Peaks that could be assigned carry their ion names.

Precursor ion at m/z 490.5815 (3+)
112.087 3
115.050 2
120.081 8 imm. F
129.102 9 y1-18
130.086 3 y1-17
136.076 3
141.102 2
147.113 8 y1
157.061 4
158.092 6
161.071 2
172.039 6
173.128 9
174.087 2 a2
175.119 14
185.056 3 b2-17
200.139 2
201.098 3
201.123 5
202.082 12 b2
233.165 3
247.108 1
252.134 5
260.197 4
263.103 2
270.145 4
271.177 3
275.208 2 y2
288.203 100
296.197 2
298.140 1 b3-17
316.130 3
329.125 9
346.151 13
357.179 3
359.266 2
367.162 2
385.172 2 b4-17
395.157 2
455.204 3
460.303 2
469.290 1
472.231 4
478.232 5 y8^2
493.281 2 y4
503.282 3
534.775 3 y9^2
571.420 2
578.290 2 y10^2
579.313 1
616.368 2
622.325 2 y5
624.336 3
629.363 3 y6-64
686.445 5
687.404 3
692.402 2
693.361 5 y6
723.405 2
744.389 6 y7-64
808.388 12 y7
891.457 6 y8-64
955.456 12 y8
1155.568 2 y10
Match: SNLSLFDAEM[Oxidation]AKK
Assignment confidence: secure
Could also be: none
Mods: oxidation on M10; Calculated monoisotopic mass: 1468.7232 Da; Precursor error: -0.3 ppm; Backbone bonds with an ion: 10 of 12; Observed mass: 1468.723 Da; Order not fixed by the main ion series: S1-N2, M10-A11

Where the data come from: The sample material stems from Borreliella burgdorferi. Conditions of this sample: run type: fraction series; strain: B31-5A4; extract: total proteome, high pH reversed-phase fractionation; fraction: fraction 1.